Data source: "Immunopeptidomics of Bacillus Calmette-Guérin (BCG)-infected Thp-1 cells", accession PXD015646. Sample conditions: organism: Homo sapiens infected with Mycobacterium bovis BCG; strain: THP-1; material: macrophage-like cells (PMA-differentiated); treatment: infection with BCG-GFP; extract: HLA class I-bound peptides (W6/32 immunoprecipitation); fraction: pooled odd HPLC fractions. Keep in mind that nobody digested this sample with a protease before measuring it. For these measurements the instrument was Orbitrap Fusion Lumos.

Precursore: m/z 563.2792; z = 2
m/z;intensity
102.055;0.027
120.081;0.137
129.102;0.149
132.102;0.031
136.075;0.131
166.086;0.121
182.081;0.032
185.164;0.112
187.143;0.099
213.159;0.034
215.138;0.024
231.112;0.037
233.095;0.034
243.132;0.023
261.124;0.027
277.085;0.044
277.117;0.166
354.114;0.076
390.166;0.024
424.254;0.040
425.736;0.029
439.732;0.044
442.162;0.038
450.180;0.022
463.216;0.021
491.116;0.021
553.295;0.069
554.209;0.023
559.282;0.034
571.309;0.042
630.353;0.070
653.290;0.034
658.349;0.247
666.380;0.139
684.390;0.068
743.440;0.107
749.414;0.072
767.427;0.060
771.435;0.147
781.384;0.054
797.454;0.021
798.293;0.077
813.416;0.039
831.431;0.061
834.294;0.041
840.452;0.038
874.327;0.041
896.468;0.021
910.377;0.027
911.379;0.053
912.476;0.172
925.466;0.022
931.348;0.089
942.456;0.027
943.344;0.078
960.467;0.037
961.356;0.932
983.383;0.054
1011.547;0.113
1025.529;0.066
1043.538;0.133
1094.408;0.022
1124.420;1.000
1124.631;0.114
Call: EAKLEIM(+15.99)EF
Conf.: 99%
Mods: oxidation on M7; Molecular formula: C50H80N10O17S; Calculated mass: 1124.5424 Da; Precursor mass error: +1.3 ppm; Matched intensity: 19%; Cleavages seen: 5 of 8; Neutral mass: 1124.544 Da; Residues whose order the peaks leave open: E1-A2, K3-E5
Peak annotations: 102.055 -> a1; 120.081 -> immonium F; 166.086 -> y1; 277.117 -> y2-H2O; 424.254 -> b4-H2O; 442.162 -> y3; 553.295 -> b5-H2O; 571.309 -> b5; 666.380 -> b6-H2O; 684.390 -> b6; 767.427 -> b7-CH4SO; 813.416 -> b7-H2O; 831.431 -> b7; 896.468 -> b8-CH4SO; 925.466 -> y7; 942.456 -> b8-H2O; 960.467 -> b8